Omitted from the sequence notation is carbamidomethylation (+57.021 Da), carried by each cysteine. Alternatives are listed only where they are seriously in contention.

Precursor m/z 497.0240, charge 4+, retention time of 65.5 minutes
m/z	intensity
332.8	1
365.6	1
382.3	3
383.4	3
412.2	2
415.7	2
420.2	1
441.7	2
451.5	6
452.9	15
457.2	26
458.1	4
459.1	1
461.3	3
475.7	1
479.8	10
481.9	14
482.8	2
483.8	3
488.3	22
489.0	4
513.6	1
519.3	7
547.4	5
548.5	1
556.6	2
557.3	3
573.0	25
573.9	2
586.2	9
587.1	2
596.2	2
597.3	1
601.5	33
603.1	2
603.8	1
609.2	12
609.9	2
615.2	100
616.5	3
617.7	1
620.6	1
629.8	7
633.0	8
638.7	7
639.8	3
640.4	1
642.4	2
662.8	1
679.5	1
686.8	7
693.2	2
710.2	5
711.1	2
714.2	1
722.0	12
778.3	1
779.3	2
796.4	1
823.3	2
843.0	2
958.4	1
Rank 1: AASSLLANLWQYNKLHR - confident
Formula: C90H141N27O24
Theoretical neutral mass: 1984.0643 Da
Explained intensity: 45%
Backbone bonds with an ion: 6 of 16
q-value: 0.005
Protein match: Plakophilin-3 (PKP3, Q9Y446)
Taxon: Homo sapiens
Measured neutral mass: 1984.067 Da
Peak annotations:
415.7  y6++
479.8  y7++
481.9  y11+++
573.0  y8++
586.2  y14+++
609.2  y15-H2O+++
615.2  y15+++
722.0  y11++

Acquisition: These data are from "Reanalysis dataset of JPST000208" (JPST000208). The analysed material came from Homo sapiens. The sample: material: cultured cells; health: colorectal cancer; mixed cell lines: SW480 (non-metastatic) and SW620 (metastatic). Proteolysis was carried out with trypsin. Instrument used: LTQ Orbitrap Velos. Low-resolution MS/MS; allow 0.5 m/z on fragment masses.